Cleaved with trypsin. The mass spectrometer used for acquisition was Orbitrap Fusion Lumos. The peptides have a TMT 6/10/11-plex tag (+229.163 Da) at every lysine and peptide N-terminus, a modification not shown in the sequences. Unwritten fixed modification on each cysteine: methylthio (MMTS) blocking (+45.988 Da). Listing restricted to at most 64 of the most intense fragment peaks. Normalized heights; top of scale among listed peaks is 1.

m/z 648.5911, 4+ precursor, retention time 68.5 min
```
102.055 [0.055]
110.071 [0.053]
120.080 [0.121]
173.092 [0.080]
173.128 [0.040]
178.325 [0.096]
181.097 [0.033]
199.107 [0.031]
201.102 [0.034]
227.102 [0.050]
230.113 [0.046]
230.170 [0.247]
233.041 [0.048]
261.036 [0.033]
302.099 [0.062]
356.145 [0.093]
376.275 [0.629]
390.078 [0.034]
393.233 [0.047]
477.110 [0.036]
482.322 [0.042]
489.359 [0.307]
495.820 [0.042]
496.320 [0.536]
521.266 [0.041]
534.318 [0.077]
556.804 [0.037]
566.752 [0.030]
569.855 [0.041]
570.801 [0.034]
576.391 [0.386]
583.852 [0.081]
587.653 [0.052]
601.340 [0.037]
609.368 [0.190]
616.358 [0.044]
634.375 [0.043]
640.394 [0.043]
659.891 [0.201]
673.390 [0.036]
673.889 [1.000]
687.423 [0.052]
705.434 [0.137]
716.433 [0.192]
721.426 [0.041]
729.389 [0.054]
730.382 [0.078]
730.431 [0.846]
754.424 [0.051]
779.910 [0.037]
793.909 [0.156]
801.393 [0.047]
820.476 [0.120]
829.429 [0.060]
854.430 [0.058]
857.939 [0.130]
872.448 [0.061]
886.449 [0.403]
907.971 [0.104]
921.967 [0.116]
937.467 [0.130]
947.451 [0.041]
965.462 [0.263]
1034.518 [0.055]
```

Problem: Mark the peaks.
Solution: 376.275 [y1]; 489.359 [y2]; 576.391 [y3]; 705.434 [y4]; 854.430 [y5]; 566.752 [y7(2+)]; 393.233 [b1]; 634.375 [b4]; 496.320 [b5(2+)]; 609.368 [b7(2+)]; 673.889 [b8(2+)]; 730.431 [b9(2+)]; 687.423 [y4-18]; 937.467 [y6-98]; 1034.518 [y7-98]; 721.426 [b9-18(2+)]; 820.476 [b11-98(2+)]; 199.107 [internal-PE-28]; 227.102 [internal-PE]; 356.145 [internal-PEE]; 102.055 [E immonium]; 230.170 [cleaved tag]

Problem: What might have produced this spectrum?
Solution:
  YAGLKPEELPT[Phospho]CESLK (very strong)

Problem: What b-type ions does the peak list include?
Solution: b1, b4, b5, b7, b8 and b9.

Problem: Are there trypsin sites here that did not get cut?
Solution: None were missed.

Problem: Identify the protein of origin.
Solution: Phosphoglycerate mutase 2 (Pgam2, O70250), residues 142 to 157.